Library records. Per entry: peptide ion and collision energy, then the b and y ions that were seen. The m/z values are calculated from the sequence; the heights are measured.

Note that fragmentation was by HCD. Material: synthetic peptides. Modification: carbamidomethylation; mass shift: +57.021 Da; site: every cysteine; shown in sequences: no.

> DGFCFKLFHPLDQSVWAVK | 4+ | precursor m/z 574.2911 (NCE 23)
147.113 ... 50 "y1"
159.113 ... 20 "y3++"
173.056 ... 80 "b2"
246.181 ... 70 "y2"
252.152 ... 120 "y4++"
301.687 ... 60 "y5++"
317.218 ... 120 "y3"
345.203 ... 10 "y6++"
378.163 ... 10 "b6++"
503.298 ... 1000 "y4"
535.922 ... 50 "b13+++"
564.933 ... 40 "b14+++"
571.814 ... 70 "y10++"
576.768 ... 40 "b9++"
602.366 ... 180 "y5"
605.670 ... 10 "y15+++"
659.013 ... 100 "y16+++"
681.837 ... 30 "b11++"
689.398 ... 160 "y6"
708.036 ... 300 "y17+++"
727.043 ... 130 "y18+++"
739.350 ... 180 "b12++"
770.420 ... 10 "y13++"
803.380 ... 230 "b13++"
846.896 ... 390 "b14++"
896.430 ... 90 "b15++"
932.484 ... 10 "y8"

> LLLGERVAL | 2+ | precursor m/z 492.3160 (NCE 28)
132.102 ... 40 "y1"
203.139 ... 20 "y2"
227.175 ... 370 "b2"
340.259 ... 20 "b3"
379.232 ... 60 "y7++"
435.774 ... 10 "y8++"
458.309 ... 20 "y4"
587.351 ... 40 "y5"
644.373 ... 440 "y6"
682.425 ... 10 "b6"
757.457 ... 1000 "y7"
781.493 ... 20 "b7"
852.530 ... 30 "b8"
870.541 ... 110 "y8"

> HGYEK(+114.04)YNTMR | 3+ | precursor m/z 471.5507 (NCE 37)
175.119 ... 580 "y1"
195.088 ... 600 "b2"
306.159 ... 220 "y2"
358.151 ... 380 "b3"
407.207 ... 650 "y3"
446.701 ... 50 "b6++"
487.194 ... 450 "b4"
521.250 ... 1000 "y4"
684.313 ... 650 "y5"
729.331 ... 60 "b5"

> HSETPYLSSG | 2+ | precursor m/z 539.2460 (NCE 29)
163.071 ... 410 "y2"
225.098 ... 50 "b2"
250.103 ... 250 "y3"
276.624 ... 200 "b5++"
358.156 ... 70 "b6++"
414.698 ... 80 "b7++"
455.188 ... 290 "b4"
458.214 ... 60 "b8++"
715.305 ... 1000 "b6"
828.389 ... 520 "b7"
915.421 ... 160 "b8"

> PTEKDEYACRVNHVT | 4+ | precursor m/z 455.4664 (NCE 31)
110.071 ... 980 "immonium H"
120.066 ... 220 "y1"
199.108 ... 90 "b2"
219.134 ... 150 "y2"
286.140 ... 90 "b5++"
328.150 ... 70 "b3"
350.661 ... 20 "b6++"
356.193 ... 30 "y3"
417.521 ... 10 "b10+++"
432.193 ... 20 "b7++"
443.222 ... 20 "y7++"
470.236 ... 30 "y4"
478.740 ... 90 "y8++"
488.558 ... 230 "b12+++"
497.905 ... 40 "y12+++"
534.244 ... 280 "b13+++"
540.919 ... 80 "y13+++"
560.272 ... 120 "y9++"
567.267 ... 40 "b14+++"
571.272 ... 40 "b5"
574.602 ... 170 "y14+++"
624.793 ... 50 "y10++"
625.777 ... 50 "b10++"
675.311 ... 90 "b11++"
682.307 ... 130 "y11++"
700.315 ... 40 "b6"
732.333 ... 1000 "b12++"
746.354 ... 80 "y12++"
800.862 ... 70 "b13++"
810.875 ... 20 "y13++"
863.378 ... 20 "b7"

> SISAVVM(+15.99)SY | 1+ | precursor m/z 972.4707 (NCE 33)
182.081 ... 43 "y1"
201.123 ... 696 "b2"
269.113 ... 130 "y2"
288.155 ... 370 "b3"
359.193 ... 1000 "b4"
416.149 ... 696 "y3"
458.261 ... 804 "b5"
515.217 ... 261 "y4"
557.329 ... 174 "b6"
614.285 ... 43 "y5"
704.365 ... 22 "b7"

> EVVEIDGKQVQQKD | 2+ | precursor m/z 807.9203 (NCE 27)
229.118 ... 972 "b2"
262.140 ... 486 "y2"
328.187 ... 375 "b3"
390.198 ... 264 "y3"
457.229 ... 708 "b4"
518.257 ... 236 "y4"
570.313 ... 194 "b5"
579.809 ... 97 "y10++"
617.325 ... 181 "y5"
644.331 ... 375 "y11++"
685.340 ... 250 "b6"
693.865 ... 1000 "y12++"
741.402 ... 153 "b13++"
743.399 ... 111 "y13++"
745.384 ... 181 "y6"
870.457 ... 125 "b8"
873.479 ... 56 "y7"
930.500 ... 708 "y8"
998.515 ... 153 "b9"
1045.527 ... 889 "y9"
1097.584 ... 264 "b10"
1158.611 ... 431 "y10"
1225.642 ... 250 "b11"
1287.654 ... 431 "y11"
1353.701 ... 167 "b12"
1386.722 ... 153 "y12"

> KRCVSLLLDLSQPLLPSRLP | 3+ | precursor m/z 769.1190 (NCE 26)
116.071 ... 50 "y1"
285.174 ... 30 "y5++"
341.716 ... 30 "y6++"
429.255 ... 40 "b7++"
446.784 ... 330 "y8++"
472.288 ... 30 "y4"
485.797 ... 80 "b8++"
543.310 ... 300 "b9++"
569.341 ... 640 "y5"
599.852 ... 190 "b10++"
643.368 ... 170 "b11++"
682.425 ... 160 "y6"
707.398 ... 530 "b12++"
795.509 ... 70 "y7"
812.466 ... 160 "b14++"
857.503 ... 70 "b7"
869.008 ... 240 "b15++"
892.561 ... 1000 "y8"
970.587 ... 70 "b8"
1020.620 ... 70 "y9"
1085.614 ... 90 "b9"
1107.652 ... 110 "y10"
1198.698 ... 50 "b10"
1285.730 ... 40 "b11"
1413.788 ... 70 "b12"

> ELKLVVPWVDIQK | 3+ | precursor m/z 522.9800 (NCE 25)
147.113 ... 20 "y1"
275.171 ... 10 "y2"
301.679 ... 20 "y5++"
341.729 ... 20 "b6++"
388.255 ... 30 "y3"
390.255 ... 30 "b7++"
443.245 ... 1000 "y7++"
484.313 ... 20 "b4"
492.779 ... 20 "y8++"
503.282 ... 110 "y4"
583.381 ... 190 "b5"
602.351 ... 220 "y5"
662.903 ... 10 "y11++"
682.450 ... 220 "b6"
779.503 ... 10 "b7"
788.430 ... 140 "y6"
885.483 ... 310 "y7"
965.582 ... 20 "b8"

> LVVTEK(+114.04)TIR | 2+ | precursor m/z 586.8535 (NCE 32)
175.119 ... 70 "y1"
213.160 ... 500 "b2"
288.203 ... 40 "y2"
312.228 ... 40 "b3"
380.719 ... 20 "y5++"
389.251 ... 60 "y3"
431.243 ... 110 "y6++"
480.777 ... 140 "y7++"
631.389 ... 160 "y4"
760.431 ... 280 "y5"
861.479 ... 840 "y6"
960.547 ... 1000 "y7"
1059.616 ... 70 "y8"

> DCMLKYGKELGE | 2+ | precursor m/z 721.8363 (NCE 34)
148.060 ... 120 "y1"
205.082 ... 190 "y2"
276.065 ... 1000 "b2"
318.166 ... 60 "y3"
407.105 ... 420 "b3"
447.209 ... 10 "y4"
462.245 ... 30 "y8++"
520.189 ... 70 "b4"
563.257 ... 70 "b9++"
575.304 ... 40 "y5"
584.308 ... 20 "y10++"
619.799 ... 50 "b10++"
632.325 ... 100 "y6"
664.323 ... 50 "y11++"
795.388 ... 120 "y7"
811.348 ... 50 "b6"
868.369 ... 20 "b7"
923.483 ... 130 "y8"
996.464 ... 10 "b8"
1036.567 ... 60 "y9"
1125.507 ... 30 "b9"
1167.608 ... 30 "y10"

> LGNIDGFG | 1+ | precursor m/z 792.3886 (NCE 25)
285.156 ... 547 "b3"
395.156 ... 93 "y4"
398.240 ... 467 "b4"
508.240 ... 173 "y5"
513.267 ... 1000 "b5"
570.288 ... 280 "b6"
622.283 ... 80 "y6"
717.357 ... 827 "b7"

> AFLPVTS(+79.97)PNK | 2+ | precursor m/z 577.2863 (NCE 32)
147.113 ... 250 "y1"
219.113 ... 940 "b2"
261.156 ... 30 "y2"
332.197 ... 60 "b3"
358.208 ... 130 "y3"
411.691 ... 450 "y7++"
468.234 ... 80 "y8++"
525.207 ... 20 "y4"
626.255 ... 110 "y5"
725.323 ... 80 "y6"
822.376 ... 1000 "y7"
935.460 ... 110 "y8"

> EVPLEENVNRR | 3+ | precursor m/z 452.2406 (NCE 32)
175.119 ... 60 "y1"
229.118 ... 40 "b2"
329.691 ... 60 "y5++"
394.212 ... 120 "y6++"
458.733 ... 450 "y7++"
515.275 ... 760 "y8++"
563.802 ... 1000 "y9++"
658.374 ... 10 "y5"
916.460 ... 10 "y7"